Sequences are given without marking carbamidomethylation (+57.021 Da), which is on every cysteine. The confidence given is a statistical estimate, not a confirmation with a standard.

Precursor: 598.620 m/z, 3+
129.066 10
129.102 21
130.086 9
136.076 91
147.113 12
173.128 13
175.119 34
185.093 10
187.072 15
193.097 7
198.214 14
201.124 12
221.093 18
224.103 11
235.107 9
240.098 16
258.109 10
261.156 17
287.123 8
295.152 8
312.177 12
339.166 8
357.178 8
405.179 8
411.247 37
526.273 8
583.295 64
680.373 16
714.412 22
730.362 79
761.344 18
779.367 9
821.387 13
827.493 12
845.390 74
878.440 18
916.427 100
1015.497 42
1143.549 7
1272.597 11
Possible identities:
1. YGTTVEQVADFGDVHR	very strong, 99%
Molecular formula: C78H116N22O27 | Share of listed intensity explained: 77% | Order not fixed by the main ion series: Y1-G2, T3-V5
Annotation:
- 136.076: imm Y
- 173.128: internal TV-CO
- 175.119: y1
- 187.072: internal AD
- 193.097: a2
- 201.124: internal TV
- 221.093: b2
- 240.098: internal EQ-H2O
- 258.109: internal EQ
- 295.152: y2-NH3
- 312.177: y2
- 339.166: internal VEQ-H2O
- 357.178: internal VEQ
- 405.179: b4-H2O
- 411.247: y3
- 526.273: y4
- 583.295: y5
- 730.362: y6
- 761.344: b7-H2O
- 845.390: y7
- 916.427: y8
- 1015.497: y9
- 1143.549: y10
- 1272.597: y11

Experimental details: Sample species: Schistosoma mansoni. Digestion enzyme: trypsin.